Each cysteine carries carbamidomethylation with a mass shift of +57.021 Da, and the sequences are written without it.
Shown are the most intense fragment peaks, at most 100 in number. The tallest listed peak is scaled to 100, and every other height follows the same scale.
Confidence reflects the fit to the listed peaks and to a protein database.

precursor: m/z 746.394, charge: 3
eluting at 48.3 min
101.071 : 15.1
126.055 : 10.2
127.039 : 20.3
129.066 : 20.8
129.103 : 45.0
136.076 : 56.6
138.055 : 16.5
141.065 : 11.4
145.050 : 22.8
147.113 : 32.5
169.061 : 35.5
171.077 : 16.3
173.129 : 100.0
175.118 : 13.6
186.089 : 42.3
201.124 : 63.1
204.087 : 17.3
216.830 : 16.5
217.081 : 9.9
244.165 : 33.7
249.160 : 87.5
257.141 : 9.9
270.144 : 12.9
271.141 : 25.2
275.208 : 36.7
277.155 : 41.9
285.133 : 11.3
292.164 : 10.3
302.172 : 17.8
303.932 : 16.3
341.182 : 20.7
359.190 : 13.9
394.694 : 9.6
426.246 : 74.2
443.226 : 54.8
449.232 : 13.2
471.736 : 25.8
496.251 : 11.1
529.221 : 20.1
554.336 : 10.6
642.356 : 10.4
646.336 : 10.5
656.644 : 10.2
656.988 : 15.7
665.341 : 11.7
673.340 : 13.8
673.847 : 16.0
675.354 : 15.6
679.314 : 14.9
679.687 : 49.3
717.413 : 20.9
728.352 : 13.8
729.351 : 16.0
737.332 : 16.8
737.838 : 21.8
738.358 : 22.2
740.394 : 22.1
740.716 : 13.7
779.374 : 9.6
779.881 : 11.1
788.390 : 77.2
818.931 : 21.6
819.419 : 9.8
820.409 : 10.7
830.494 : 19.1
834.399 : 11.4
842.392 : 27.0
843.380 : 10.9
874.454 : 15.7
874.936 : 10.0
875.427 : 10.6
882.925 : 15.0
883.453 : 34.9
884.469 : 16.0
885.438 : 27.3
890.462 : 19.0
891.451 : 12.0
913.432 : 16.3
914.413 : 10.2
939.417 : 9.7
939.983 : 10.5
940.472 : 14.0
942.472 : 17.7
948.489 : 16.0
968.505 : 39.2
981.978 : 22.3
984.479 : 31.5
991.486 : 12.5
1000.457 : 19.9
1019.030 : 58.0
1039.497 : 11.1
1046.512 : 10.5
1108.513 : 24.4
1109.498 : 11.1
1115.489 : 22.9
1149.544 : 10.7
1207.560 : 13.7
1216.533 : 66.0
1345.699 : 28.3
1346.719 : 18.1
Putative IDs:
  SLTGIEYKPVSATGAEDKDKK (prob. 0.99)
Modified residues: none; Elemental formula: C97H161N25O35; Intensity explained: 32%; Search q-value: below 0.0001; Protein: Bifunctional glutamate/proline--tRNA ligase (Eprs1, Q8CGC7); Residues: 944-964; Precursor neutral mass: 2236.160 Da; Order not fixed by the main ion series: S1-L2, Y7-K8, P9-A12, G14-D19
Fragment ions:
129.10  y1-H2O+
136.08  imm Y
147.11  y1+
173.13  a2+
201.12  b2+
275.21  y2+
302.17  b3+
341.18  b4-H2O+
359.19  b4+
496.25  y9++
679.69  y19+++
740.39  parent-H2O+++
740.72  parent-NH3+++
818.93  y15++
874.45  b8-H2O+
874.94  y16-NH3++
883.45  y16++
890.46  y8+
939.98  y17++
968.51  y18++
981.98  b19++
1019.03  y19++
1345.70  y13+

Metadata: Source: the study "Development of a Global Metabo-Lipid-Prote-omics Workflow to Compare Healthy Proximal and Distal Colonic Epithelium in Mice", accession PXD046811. The biological material was derived from Mus musculus. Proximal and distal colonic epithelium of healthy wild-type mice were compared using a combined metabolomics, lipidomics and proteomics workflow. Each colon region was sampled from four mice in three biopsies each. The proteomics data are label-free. Recorded for this sample: genotype: wild type; health: healthy. Peptides were produced with trypsin as the protease. Instrument: Q Exactive HF-X, HCD.